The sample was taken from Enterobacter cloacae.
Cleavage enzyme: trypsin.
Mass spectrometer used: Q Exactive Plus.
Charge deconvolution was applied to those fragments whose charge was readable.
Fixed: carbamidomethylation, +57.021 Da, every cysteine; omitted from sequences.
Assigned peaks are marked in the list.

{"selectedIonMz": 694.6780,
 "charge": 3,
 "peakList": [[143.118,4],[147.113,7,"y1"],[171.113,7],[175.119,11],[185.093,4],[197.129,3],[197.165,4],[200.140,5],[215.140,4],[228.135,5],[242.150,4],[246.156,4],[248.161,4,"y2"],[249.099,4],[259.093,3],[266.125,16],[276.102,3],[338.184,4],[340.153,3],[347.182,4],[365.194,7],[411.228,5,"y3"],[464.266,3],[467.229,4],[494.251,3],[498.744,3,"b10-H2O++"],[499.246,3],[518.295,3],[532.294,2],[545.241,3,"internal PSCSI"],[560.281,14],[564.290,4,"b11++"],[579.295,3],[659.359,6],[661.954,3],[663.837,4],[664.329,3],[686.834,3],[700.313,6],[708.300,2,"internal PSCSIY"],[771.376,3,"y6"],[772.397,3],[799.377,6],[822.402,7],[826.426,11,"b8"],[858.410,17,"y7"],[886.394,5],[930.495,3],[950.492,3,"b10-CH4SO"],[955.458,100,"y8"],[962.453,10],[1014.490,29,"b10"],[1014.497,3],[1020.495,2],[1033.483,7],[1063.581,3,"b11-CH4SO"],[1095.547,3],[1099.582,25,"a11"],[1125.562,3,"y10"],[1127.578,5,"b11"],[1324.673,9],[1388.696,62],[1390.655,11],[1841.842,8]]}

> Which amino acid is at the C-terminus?
K, that is, lysine.

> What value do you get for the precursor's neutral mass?
It comes to 2081.012 Da, via (m/z − 1.00728) × 3.

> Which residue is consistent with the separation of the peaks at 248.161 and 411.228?
The gap is 163.067, which matches tyrosine (Y), residue mass 163.063.

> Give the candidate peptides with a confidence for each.
KISVM[Oxidation]GHGMGIPSCSIYTK
Confidence: 95%
Competing matches: none